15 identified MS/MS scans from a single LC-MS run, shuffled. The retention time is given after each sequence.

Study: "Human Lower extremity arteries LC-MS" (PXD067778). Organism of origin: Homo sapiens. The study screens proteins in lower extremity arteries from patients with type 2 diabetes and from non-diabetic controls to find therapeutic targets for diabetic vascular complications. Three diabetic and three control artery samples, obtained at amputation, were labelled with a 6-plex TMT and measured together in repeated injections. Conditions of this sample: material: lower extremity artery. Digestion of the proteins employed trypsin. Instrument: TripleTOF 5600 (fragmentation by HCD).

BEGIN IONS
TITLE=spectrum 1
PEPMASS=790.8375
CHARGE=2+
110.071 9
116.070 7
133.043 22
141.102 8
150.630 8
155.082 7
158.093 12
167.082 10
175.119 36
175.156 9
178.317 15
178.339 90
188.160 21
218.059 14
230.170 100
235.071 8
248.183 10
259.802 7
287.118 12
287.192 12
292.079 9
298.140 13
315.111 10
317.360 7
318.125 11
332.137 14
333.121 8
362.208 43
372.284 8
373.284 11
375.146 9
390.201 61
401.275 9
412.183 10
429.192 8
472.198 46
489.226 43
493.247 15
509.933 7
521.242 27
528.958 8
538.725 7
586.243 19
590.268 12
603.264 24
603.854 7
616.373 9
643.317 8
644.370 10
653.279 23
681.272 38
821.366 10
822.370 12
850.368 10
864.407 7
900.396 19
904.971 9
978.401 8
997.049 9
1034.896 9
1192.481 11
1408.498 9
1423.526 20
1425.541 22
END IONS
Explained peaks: 175.12 is y1, 489.23 is y4, 603.26 is y5, 900.40 is y8, 390.20 is b1, 521.24 is b2, 681.27 is b3, 978.40 is b6, 158.09 is y1-NH3, 318.13 is y2-NH3, 375.15 is y3-NH3, 472.20 is y4-NH3, 586.24 is y5-NH3, 362.21 is a1, 493.25 is a2, 653.28 is a3, 298.14 is internal PAE, 315.11 is internal PGC(+57.02), 412.18 is internal PAEN, 133.04 is imm. C(cam), 230.17 is cleaved tag
Candidates, best first: {"(+229.16)-C(+57.02)MC(+57.02)PAENPGC(+57.02)R": "near certain"}
RT: 30.3 min

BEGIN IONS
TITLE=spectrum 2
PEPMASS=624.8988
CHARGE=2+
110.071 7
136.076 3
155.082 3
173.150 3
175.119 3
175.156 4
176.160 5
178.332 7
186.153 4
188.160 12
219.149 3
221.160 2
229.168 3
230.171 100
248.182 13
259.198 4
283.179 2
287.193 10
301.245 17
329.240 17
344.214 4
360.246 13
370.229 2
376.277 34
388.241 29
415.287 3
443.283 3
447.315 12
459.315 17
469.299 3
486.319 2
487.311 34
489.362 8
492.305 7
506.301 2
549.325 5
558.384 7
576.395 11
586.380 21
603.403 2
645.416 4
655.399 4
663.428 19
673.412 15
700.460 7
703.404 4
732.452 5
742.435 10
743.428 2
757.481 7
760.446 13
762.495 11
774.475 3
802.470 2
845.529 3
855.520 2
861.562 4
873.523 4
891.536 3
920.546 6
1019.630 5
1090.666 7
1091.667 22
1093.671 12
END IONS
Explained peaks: 376.28 is y1, 489.36 is y2, 576.40 is y3, 663.43 is y4, 762.50 is y5, 861.56 is y6, 287.19 is b1, 388.24 is b2, 487.31 is b3, 586.38 is b4, 673.41 is b5, 760.45 is b6, 873.52 is b7, 558.38 is y3-H2O, 645.42 is y4-H2O, 370.23 is b2-H2O, 469.30 is b3-H2O, 655.40 is b5-H2O, 742.44 is b6-H2O, 855.52 is b7-H2O, 259.20 is a1, 360.25 is a2, 459.32 is a3, 732.45 is a6, 845.53 is a7, 230.17 is cleaved tag
Candidates, best first: {"(+229.16)-GTVVSSIK(+229.16)": "near certain"}
Apparently also in the isolation window: (+229.16)-VYGPGVAK(+229.16)/2 at m/z 624.89, with 447.32 is y2, 492.31 is b2, 549.33 is b3, 603.40 is y4, 700.46 is y5, 703.40 is b5, 757.48 is y6, 802.47 is b6, 920.55 is y7
RT: 44.6 min

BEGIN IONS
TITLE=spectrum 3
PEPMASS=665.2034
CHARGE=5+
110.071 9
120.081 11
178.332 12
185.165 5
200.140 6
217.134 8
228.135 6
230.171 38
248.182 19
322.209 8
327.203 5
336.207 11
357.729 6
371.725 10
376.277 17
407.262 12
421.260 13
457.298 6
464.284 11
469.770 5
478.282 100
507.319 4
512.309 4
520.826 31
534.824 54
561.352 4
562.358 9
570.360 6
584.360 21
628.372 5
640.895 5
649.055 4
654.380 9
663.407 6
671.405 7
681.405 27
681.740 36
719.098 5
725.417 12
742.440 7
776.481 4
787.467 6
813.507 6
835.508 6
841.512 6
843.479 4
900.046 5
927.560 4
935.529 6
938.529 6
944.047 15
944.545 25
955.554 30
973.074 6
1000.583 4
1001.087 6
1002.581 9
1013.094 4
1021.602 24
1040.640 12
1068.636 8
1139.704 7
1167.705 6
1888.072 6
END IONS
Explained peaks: 376.28 is y1, 562.36 is y2, 663.41 is y3, 776.48 is y4, 1002.58 is y6, 628.37 is y8^2, 835.51 is y10^2, 973.07 is y12^2, 649.06 is y12^3, 1021.60 is y13^2, 681.41 is y13^3, 719.10 is y14^3, 927.56 is y20^3, 671.41 is b4, 336.21 is b4^2, 742.44 is b5, 371.73 is b5^2, 841.51 is b6, 421.26 is b6^2, 955.55 is b7, 478.28 is b7^2, 1068.64 is b8, 534.82 is b8^2, 1167.71 is b9, 584.36 is b9^2, 640.90 is b10^2, 1013.09 is y13-NH3^2, 654.38 is b4-NH3, 327.20 is b4-H2O^2, 725.42 is b5-NH3, 938.53 is b7-NH3, 469.77 is b7-NH3^2, 1040.64 is a8, 200.14 is internal NL-CO, 228.14 is internal NL, 787.47 is internal PFQGK(+229.16), 120.08 is imm. F, 230.17 is cleaved tag, 681.74 is y13^3 iso1
Candidates, best first: {"(+229.16)-RVGEAVNLVIPFQGK(+229.16)PRPELTWK(+229.16)": "near certain"}
RT: 67.7 min

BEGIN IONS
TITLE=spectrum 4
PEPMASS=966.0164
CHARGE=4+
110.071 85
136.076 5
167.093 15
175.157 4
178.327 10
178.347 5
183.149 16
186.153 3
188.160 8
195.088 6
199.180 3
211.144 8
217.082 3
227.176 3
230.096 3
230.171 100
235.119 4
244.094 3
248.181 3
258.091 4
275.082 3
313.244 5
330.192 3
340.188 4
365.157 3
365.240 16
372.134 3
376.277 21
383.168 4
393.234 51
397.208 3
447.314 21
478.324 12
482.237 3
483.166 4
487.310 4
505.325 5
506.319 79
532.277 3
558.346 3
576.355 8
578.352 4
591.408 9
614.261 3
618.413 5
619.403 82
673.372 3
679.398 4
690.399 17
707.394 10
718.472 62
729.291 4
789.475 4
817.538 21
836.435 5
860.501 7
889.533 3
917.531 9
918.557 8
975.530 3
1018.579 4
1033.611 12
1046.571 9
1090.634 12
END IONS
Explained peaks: 376.28 is y1, 447.31 is y2, 576.36 is y3, 690.40 is y4, 789.48 is y5, 860.50 is y6, 975.53 is y7, 393.23 is b1, 506.32 is b2, 619.40 is b3, 718.47 is b4, 817.54 is b5, 1033.61 is b7, 1090.63 is b8, 558.35 is y3-H2O, 673.37 is y4-NH3, 365.24 is a1, 478.32 is a2, 591.41 is a3, 167.09 is internal GH-CO, 183.15 is internal PL-CO, 195.09 is internal GH, 199.18 is internal LI-CO, 211.14 is internal PL, 217.08 is internal TD, 227.18 is internal LI, 230.10 is internal PC(+57.02)-CO, 235.12 is internal HP, 244.09 is internal NE, 258.09 is internal PC(+57.02), 275.08 is internal C(+57.02)GG, 340.19 is internal PLE, 372.13 is internal PC(+57.02)GG, 397.21 is internal PLEG, 487.31 is internal K(+229.16)E, 578.35 is internal GYK(+229.16), 614.26 is internal PC(+57.02)GGLE, 707.39 is internal EGYK(+229.16), 917.53 is internal PLEGYK(+229.16), 110.07 is imm. H, 136.08 is imm. Y, 230.17 is cleaved tag
Candidates, best first: {"(+229.16)-YLIVVTDGHPLEGYK(+229.16)EPC(+57.02)GGLEDAVNEAK(+229.16)": "near certain"}
RT: 71.6 min

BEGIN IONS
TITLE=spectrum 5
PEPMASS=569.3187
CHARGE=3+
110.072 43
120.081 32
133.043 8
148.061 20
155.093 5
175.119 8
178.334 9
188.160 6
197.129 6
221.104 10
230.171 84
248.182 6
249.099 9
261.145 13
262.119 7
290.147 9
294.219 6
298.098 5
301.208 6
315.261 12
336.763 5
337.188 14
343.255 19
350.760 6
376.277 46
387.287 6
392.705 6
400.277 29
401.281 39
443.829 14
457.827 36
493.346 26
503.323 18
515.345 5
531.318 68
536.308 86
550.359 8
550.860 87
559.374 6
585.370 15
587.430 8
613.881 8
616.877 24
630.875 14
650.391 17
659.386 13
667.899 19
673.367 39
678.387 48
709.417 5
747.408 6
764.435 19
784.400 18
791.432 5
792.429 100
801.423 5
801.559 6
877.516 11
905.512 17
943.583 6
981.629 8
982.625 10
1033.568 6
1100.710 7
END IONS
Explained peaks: 376.28 is y1, 536.31 is y2, 673.37 is y3, 337.19 is y3^2, 801.42 is y4, 343.26 is b1, 400.28 is b2, 531.32 is b3, 678.39 is b4, 792.43 is b5, 905.51 is b6, 1033.57 is b7, 784.40 is y4-NH3, 392.71 is y4-NH3^2, 315.26 is a1, 503.32 is a3, 650.39 is a4, 764.44 is a5, 877.52 is a6, 262.12 is internal FN, 298.10 is internal HC(+57.02), 110.07 is imm. H, 120.08 is imm. F, 133.04 is imm. C(cam), 230.17 is cleaved tag
Candidates, best first: {"(+229.16)-LGMFNIQHC(+57.02)K(+229.16)": "very likely"}
RT: 57.7 min

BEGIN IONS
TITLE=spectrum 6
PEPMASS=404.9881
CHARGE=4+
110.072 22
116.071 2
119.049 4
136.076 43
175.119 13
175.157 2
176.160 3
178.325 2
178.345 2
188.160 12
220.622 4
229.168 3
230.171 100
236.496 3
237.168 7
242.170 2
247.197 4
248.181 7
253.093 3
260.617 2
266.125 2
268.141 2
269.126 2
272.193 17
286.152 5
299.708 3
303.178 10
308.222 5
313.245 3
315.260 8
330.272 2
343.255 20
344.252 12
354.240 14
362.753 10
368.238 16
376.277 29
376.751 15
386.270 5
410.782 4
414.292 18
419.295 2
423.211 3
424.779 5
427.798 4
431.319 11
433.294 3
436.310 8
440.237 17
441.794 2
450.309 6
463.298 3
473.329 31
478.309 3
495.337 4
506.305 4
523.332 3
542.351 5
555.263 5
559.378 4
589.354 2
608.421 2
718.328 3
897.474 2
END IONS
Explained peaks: 175.12 is y1, 303.18 is y2, 440.24 is y3, 220.62 is y3^2, 555.26 is y4, 718.33 is y5, 343.26 is b1, 414.29 is b2, 542.35 is b3, 450.31 is b4^2, 589.35 is b6^2, 286.15 is y2-NH3, 423.21 is y3-NH3, 441.79 is b4-NH3^2, 523.33 is b5-NH3^2, 315.26 is a1, 110.07 is imm. H, 136.08 is imm. Y, 230.17 is cleaved tag
Candidates, best first: {"(+229.16)-LAQK(+229.16)YDHQR": "near certain"}
RT: 24.2 min

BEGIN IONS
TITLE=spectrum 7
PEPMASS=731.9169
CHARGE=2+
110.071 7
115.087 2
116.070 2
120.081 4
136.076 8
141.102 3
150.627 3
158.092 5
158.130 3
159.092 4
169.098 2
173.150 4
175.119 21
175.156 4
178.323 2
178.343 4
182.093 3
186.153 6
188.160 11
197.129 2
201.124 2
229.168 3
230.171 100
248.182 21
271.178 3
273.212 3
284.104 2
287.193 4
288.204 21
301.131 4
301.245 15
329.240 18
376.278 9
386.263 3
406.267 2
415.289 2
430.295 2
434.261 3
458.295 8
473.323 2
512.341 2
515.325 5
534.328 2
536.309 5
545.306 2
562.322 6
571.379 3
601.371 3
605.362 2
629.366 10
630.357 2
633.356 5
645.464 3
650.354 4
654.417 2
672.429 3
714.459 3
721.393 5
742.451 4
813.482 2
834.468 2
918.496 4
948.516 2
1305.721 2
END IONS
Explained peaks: 376.28 is y1, 536.31 is y2, 650.35 is y3, 721.39 is y4, 834.47 is y5, 948.52 is y6, 329.24 is b1, 515.33 is b2, 629.37 is b3, 742.45 is b4, 813.48 is b5, 301.25 is a1, 601.37 is a3, 714.46 is a4, 159.09 is imm. W, 230.17 is cleaved tag
Candidates, best first: {"(+229.16)-VWNLANC(+57.02)K(+229.16)": "near certain"}
RT: 61.8 min

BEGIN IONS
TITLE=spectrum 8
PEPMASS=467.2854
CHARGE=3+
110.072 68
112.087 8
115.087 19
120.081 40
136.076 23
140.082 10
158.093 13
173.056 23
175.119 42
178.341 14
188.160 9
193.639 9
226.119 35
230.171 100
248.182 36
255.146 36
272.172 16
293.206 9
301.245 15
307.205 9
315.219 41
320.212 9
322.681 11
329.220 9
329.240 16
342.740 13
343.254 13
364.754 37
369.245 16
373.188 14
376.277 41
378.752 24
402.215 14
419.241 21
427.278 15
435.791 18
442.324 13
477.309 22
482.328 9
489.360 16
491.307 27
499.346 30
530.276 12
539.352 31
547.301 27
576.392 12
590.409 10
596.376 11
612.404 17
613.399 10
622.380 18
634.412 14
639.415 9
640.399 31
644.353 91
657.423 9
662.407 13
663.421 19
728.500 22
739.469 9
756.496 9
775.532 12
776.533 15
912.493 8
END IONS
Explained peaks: 175.12 is y1, 272.17 is y2, 419.24 is y3, 547.30 is y4, 644.35 is y5, 322.68 is y5^2, 193.64 is b1^2, 657.42 is b4, 329.22 is b4^2, 756.50 is b5, 378.75 is b5^2, 427.28 is b6^2, 491.31 is b7^2, 158.09 is y1-NH3, 255.15 is y2-NH3, 402.22 is y3-NH3, 530.28 is y4-NH3, 482.33 is b2-NH3, 539.35 is b3-NH3, 639.42 is b4-H2O, 640.40 is b4-NH3, 320.21 is b4-H2O^2, 739.47 is b5-NH3, 728.50 is a5, 226.12 is internal PQ, 373.19 is internal PQF, 112.09 is imm. R-NH3, 120.08 is imm. F, 230.17 is cleaved tag
Candidates, best first: {"(+229.16)-RLGTVPQFPR": "near certain"}
RT: 47.8 min

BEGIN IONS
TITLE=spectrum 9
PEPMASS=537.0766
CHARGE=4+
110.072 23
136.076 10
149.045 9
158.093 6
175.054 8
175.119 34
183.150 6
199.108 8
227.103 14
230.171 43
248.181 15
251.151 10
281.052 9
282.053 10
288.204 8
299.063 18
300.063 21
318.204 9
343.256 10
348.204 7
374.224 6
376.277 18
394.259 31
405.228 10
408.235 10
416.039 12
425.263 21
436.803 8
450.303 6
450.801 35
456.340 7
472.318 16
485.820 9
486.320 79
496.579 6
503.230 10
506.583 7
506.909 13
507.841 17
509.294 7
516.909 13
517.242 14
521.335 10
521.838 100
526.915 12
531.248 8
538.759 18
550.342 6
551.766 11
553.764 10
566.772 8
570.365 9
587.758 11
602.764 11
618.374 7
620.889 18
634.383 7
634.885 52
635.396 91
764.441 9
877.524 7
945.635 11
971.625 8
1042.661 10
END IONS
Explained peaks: 175.12 is y1, 288.20 is y2, 425.26 is y3, 635.40 is y5, 318.20 is y5^2, 764.44 is y6, 877.52 is y7, 394.26 is b3^2, 450.80 is b4^2, 971.63 is b5, 486.32 is b5^2, 1042.66 is b6, 521.84 is b6^2, 570.37 is b7^2, 634.89 is b8^2, 158.09 is y1-NH3, 408.24 is y3-NH3, 618.37 is y5-NH3, 199.11 is internal PE-CO, 227.10 is internal PE, 251.15 is internal LH, 348.20 is internal PLH, 110.07 is imm. H, 230.17 is cleaved tag
Candidates, best first: {"(+229.16)-AK(+229.16)EIAAPELEPLHLR": "near certain"}
RT: 57.4 min

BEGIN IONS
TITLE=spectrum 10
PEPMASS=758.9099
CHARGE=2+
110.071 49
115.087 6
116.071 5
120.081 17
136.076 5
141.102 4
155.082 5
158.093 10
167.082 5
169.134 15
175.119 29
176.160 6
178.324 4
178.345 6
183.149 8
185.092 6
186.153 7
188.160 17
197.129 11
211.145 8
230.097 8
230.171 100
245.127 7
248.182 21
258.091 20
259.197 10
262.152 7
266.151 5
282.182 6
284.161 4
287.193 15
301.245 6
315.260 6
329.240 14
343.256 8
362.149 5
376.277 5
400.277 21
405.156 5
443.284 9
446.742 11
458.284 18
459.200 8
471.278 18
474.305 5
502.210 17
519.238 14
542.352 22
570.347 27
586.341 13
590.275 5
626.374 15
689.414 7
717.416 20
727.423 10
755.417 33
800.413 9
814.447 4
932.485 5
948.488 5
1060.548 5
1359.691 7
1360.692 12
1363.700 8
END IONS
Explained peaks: 175.12 is y1, 262.15 is y2, 519.24 is y4, 590.28 is y5, 800.41 is y7, 287.19 is b1, 471.28 is b3, 570.35 is b4, 717.42 is b5, 158.09 is y1-NH3, 245.13 is y2-NH3, 405.16 is y3-NH3, 502.21 is y4-NH3, 259.20 is a1, 443.28 is a3, 542.35 is a4, 266.15 is internal PSV-H2O, 282.18 is internal PLA, 284.16 is internal PSV, 120.08 is imm. F, 230.17 is cleaved tag
Candidates, best first: {"(+229.16)-GPSVFPLAPC(+57.02)SR": "near certain"}
RT: 61.2 min

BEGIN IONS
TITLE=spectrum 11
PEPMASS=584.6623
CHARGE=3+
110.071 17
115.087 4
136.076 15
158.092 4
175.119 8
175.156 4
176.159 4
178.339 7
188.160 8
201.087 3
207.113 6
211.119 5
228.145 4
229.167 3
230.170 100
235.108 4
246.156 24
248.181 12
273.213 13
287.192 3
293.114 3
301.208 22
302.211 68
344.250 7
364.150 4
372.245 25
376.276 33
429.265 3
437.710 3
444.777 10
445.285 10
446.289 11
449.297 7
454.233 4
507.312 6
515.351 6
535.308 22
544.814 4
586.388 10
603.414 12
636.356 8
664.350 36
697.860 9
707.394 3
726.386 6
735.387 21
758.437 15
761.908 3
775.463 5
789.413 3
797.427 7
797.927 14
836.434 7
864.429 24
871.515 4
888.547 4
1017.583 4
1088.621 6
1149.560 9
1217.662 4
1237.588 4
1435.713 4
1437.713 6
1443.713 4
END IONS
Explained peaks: 376.28 is y1, 603.41 is y3, 302.21 is y3^2, 775.46 is y5, 888.55 is y6, 444.78 is y6^2, 1017.58 is y7, 1088.62 is y8, 544.81 is y8^2, 1217.66 is y9, 726.39 is y11^2, 301.21 is b1, 372.25 is b2, 535.31 is b3, 664.35 is b4, 735.39 is b5, 864.43 is b6, 1149.56 is b9, 515.35 is y2-NH3, 586.39 is y3-NH3, 758.44 is y5-NH3, 871.52 is y6-NH3, 273.21 is a1, 344.25 is a2, 507.31 is a3, 636.36 is a4, 707.39 is a5, 836.43 is a6, 201.09 is internal EA, 207.11 is internal AY-CO, 228.15 is internal AR, 235.11 is internal AY, 293.11 is internal YE, 364.15 is internal AYE, 136.08 is imm. Y, 230.17 is cleaved tag
Candidates, best first: {"(+229.16)-AAYEAELGDARK(+229.16)": "near certain"}
RT: 44.8 min

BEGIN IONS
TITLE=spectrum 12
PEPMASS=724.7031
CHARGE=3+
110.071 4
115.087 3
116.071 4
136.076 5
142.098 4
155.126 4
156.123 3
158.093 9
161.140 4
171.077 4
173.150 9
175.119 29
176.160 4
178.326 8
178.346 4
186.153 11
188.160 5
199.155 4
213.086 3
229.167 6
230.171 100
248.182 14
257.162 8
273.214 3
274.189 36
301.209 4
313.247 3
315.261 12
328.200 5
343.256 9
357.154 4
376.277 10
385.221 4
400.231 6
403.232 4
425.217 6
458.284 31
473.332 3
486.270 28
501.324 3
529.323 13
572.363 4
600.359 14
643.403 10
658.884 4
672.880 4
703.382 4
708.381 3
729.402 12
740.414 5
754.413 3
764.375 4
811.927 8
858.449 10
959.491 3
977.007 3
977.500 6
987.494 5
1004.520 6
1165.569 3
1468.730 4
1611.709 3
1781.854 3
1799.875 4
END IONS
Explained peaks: 175.12 is y1, 274.19 is y2, 403.23 is y3, 343.26 is b1, 458.28 is b2, 529.32 is b3, 600.36 is b4, 729.40 is b5, 858.45 is b6, 987.49 is b7, 672.88 is b8^2, 754.41 is b9^2, 811.93 is b10^2, 158.09 is y1-NH3, 257.16 is y2-NH3, 385.22 is y3-H2O, 486.27 is y4-CH4SO, 315.26 is a1, 501.32 is a3, 572.36 is a4, 959.49 is a7, 136.08 is imm. Y, 230.17 is cleaved tag
Candidates, best first: {"(+229.16)-IDAAEEEK(+229.16)YDM(+15.99)EVR": "near certain"}
RT: 52.5 min

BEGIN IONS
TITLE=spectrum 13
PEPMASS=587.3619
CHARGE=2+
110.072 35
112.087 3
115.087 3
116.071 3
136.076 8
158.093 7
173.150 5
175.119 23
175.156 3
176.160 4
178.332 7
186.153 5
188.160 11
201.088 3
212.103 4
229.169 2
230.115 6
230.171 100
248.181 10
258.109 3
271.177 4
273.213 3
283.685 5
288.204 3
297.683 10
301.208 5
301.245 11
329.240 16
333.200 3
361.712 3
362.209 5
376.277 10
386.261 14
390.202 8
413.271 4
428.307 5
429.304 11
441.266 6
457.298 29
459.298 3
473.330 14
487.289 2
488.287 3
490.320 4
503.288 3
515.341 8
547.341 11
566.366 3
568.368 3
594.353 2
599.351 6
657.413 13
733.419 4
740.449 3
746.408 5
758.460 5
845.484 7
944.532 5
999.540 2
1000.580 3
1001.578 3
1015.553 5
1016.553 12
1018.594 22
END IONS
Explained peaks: 175.12 is y1, 288.20 is y2, 746.41 is y7, 845.48 is y8, 329.24 is b1, 428.31 is b2, 515.34 is b3, 657.41 is b5, 758.46 is b6, 158.09 is y1-NH3, 271.18 is y2-NH3, 568.37 is b4-H2O, 740.45 is b6-H2O, 301.25 is a1, 212.10 is internal SAA-H2O, 230.12 is internal SAA, 112.09 is imm. R-NH3, 230.17 is cleaved tag
Candidates, best first: {"(+229.16)-VVSAATQLR": "near certain"}
RT: 42.9 min

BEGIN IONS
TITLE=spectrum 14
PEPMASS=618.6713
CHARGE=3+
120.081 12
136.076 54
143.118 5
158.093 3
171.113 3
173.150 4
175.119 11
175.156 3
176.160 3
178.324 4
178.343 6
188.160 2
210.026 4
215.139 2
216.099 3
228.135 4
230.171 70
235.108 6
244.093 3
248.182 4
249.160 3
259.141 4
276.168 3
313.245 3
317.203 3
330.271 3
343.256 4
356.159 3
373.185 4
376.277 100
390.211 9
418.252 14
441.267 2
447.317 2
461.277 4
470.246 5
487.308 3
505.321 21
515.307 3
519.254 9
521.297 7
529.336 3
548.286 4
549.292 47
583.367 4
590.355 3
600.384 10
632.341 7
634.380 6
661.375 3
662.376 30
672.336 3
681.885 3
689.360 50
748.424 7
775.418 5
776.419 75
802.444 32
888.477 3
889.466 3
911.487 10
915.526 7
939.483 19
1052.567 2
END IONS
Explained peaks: 175.12 is y1, 276.17 is y2, 390.21 is y3, 519.25 is y4, 632.34 is y5, 689.36 is y6, 802.44 is y7, 915.53 is y8, 317.20 is b1, 418.25 is b2, 549.29 is b3, 662.38 is b4, 776.42 is b5, 939.48 is b6, 1052.57 is b7, 158.09 is y1-NH3, 259.14 is y2-NH3, 373.19 is y3-NH3, 672.34 is y6-NH3, 521.30 is a3, 634.38 is a4, 748.42 is a5, 911.49 is a6, 143.12 is internal LG-CO, 171.11 is internal LG, 216.10 is internal NT, 228.14 is internal IN, 244.09 is internal EN, 136.08 is imm. Y, 230.17 is cleaved tag
Candidates, best first: {"(+229.16)-STMINYLLGLENTR": "near certain"}
RT: 86.5 min

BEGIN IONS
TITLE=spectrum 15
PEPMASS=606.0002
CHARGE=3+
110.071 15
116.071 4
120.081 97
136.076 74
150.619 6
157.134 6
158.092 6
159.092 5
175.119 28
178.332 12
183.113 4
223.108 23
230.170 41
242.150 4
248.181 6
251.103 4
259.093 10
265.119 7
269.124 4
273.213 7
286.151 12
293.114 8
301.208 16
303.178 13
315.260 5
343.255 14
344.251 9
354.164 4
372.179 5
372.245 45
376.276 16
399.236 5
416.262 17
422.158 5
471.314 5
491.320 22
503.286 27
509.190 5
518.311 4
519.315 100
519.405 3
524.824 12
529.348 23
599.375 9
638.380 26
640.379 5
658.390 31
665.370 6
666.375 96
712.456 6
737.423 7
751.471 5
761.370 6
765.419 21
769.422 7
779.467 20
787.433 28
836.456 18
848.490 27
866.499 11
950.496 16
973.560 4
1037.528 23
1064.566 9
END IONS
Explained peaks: 175.12 is y1, 303.18 is y2, 416.26 is y3, 529.35 is y4, 658.39 is y5, 787.43 is y6, 950.50 is y7, 1037.53 is y8, 301.21 is b1, 372.25 is b2, 519.32 is b3, 779.47 is b5, 866.50 is b6, 158.09 is y1-NH3, 286.15 is y2-NH3, 399.24 is y3-NH3, 640.38 is y5-H2O, 769.42 is y6-H2O, 848.49 is b6-H2O, 273.21 is a1, 344.25 is a2, 491.32 is a3, 751.47 is a5, 223.11 is internal SY-CO, 242.15 is internal LQ, 251.10 is internal SY, 259.09 is internal EE, 265.12 is internal YE-CO, 293.11 is internal YE, 354.16 is internal EEL-H2O, 372.18 is internal EEL, 422.16 is internal YEE, 509.19 is internal SYEE, 120.08 is imm. F, 136.08 is imm. Y, 230.17 is cleaved tag
Candidates, best first: {"(+229.16)-AAFFLSYEELLQR": "near certain"}
RT: 87.3 min